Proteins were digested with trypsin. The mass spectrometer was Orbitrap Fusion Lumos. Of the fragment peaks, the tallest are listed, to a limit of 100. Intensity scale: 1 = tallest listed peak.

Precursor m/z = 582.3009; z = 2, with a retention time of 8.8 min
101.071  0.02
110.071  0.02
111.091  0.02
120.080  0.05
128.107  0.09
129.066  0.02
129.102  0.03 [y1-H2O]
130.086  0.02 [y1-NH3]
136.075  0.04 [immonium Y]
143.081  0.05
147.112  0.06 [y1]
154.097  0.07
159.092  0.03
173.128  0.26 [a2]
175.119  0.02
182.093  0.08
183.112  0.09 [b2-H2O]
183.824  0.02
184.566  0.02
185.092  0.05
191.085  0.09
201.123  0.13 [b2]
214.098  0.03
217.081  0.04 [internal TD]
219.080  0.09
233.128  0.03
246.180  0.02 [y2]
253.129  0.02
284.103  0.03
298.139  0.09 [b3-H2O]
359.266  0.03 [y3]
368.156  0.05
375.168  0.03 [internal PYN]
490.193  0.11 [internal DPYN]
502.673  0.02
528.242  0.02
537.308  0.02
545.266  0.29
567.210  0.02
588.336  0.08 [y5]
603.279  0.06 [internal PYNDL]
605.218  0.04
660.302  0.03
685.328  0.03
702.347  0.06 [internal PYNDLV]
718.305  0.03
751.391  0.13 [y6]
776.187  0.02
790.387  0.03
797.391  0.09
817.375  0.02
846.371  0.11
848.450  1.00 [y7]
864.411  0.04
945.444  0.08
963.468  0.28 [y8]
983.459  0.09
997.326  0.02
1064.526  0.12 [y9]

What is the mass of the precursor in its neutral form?
1162.587 Da; that is (m/z − 1.00728) times 2.

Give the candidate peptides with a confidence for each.
VTDPYNDLVK, probability 0.99

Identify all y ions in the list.
y1, y2, y3, y5, y6, y7, y8 and y9.

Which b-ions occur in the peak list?
b2.

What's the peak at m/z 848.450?
What appears at m/z 848.450 is y7, namely the last 7 residues (PYNDLVK), charge 1+.

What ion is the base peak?
The signal at m/z 848.450 corresponds to y7, namely the last 7 residues (PYNDLVK), charge 1+.